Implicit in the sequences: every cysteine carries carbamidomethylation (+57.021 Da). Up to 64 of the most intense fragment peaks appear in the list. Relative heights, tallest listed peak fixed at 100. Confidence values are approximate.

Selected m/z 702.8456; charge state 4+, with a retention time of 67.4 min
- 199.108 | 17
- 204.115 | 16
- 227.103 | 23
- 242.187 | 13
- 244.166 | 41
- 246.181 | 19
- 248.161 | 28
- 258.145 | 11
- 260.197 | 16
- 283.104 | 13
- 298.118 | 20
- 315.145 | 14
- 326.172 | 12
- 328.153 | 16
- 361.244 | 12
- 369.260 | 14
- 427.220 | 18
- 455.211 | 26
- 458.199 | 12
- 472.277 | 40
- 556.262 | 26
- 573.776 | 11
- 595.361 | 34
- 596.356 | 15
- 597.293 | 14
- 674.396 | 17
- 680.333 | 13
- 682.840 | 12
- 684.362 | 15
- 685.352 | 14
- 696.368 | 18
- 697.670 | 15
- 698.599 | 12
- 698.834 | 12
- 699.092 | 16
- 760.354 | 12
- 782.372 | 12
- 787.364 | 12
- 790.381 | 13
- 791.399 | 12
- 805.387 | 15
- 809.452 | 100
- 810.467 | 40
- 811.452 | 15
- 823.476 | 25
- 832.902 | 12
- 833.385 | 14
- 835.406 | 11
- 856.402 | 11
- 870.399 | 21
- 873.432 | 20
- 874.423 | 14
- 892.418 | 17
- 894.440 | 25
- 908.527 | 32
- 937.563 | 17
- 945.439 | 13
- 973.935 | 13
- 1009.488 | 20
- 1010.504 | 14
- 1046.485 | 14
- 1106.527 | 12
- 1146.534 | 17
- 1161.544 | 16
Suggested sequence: no confident match
Precursor neutral mass: 2807.353 Da

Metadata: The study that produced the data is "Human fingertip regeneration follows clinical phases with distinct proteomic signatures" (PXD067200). The sample under study is from Homo sapiens. The sample: material: wound fluid; clinical group: fingertip amputation wound; treatment: silicone finger cap. The proteins were cleaved with trypsin. Note that the instrument was Q Exactive HF.